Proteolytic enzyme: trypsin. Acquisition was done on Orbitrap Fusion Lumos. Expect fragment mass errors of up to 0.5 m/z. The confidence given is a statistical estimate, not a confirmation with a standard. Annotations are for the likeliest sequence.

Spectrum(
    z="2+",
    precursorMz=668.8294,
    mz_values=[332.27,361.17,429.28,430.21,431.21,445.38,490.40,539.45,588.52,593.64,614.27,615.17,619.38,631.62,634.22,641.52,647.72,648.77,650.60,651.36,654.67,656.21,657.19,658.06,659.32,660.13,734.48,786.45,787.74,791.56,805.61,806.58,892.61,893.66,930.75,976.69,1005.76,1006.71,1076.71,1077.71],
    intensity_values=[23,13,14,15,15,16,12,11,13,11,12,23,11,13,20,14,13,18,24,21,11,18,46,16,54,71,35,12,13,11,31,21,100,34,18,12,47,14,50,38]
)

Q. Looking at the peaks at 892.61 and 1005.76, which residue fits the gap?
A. Here the gap is 113.15, a match for leucine or isoleucine (L/I) with its residue mass of 113.08.

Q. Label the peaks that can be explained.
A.
- 361.17: y2 +WR
- 490.40: y3 +E
- 619.38: y4 +E
- 734.48: y5 +D
- 805.61: y6 +A
- 892.61: y7 +S
- 1005.76: y8 +L
- 1076.71: y9 +A
- 332.27: b3 +FLA
- 445.38: b4 +L
- 976.69: b9
- 660.13: prec-H2O^2
- 893.66: y7 isotope
- 1006.71: y8 isotope
- 1077.71: y9 isotope

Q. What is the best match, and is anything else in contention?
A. FLALSADEEWR (99%)

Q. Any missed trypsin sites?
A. No site was missed.